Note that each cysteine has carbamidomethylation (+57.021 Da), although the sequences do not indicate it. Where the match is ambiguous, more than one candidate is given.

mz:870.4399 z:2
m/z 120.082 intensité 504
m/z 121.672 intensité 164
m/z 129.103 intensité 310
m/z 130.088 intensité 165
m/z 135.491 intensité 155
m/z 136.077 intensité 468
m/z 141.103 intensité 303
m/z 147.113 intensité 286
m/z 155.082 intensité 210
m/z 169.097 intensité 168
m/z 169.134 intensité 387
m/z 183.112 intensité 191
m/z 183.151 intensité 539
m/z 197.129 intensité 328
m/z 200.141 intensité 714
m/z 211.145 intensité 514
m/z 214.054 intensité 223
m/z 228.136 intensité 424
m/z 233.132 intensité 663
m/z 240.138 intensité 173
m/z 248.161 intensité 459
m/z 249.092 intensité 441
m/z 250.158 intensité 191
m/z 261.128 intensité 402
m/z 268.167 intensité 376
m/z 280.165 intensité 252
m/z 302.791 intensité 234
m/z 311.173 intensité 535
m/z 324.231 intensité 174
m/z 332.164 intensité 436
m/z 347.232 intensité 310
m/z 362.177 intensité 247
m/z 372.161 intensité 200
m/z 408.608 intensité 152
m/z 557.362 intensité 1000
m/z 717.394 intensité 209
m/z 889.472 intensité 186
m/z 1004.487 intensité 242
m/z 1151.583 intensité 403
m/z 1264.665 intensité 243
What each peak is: 120.082 immonium F, 129.103 y1-H2O, 130.088 y1-NH3, 147.113 y1, 183.151 internal PL-CO, 200.141 a2, 211.145 internal PL, 228.136 b2, 233.132 internal M(ox)L-CO, 248.161 y2, 249.092 internal TM(ox), 261.128 internal M(ox)L, 311.173 b3-H2O, 347.232 y3, 362.177 internal LTM(ox), 557.362 y5, 717.394 y6, 889.472 y8, 1151.583 y10, 1264.665 y11
Suggested sequence: NLTM(ox)LFDATCPLVTK (99%)
Modified residues: oxidation on M4
Formula: C76H126N18O24S2
Theoretical neutral mass: 1738.8634 Da
Mass error: +1.1 ppm
Protein: 4-hydroxy-3-methylbut-2-enyl diphosphate reductase (ispH, B4F2T8)
Taxon: Proteus mirabilis
Precursor neutral mass: 1738.865 Da

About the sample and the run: Species listed for the study: Candida albicans and Proteus mirabilis HI4320. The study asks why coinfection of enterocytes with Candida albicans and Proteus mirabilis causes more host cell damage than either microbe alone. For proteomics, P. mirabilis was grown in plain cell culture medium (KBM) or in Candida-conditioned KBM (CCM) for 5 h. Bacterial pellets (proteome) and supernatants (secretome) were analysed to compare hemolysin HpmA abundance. Recorded for this sample: strain: HI4320; medium: KBM cell culture medium; treatment: none (unconditioned medium); time: 5 h. Proteolysis: trypsin. These spectra were measured on Q Exactive HF.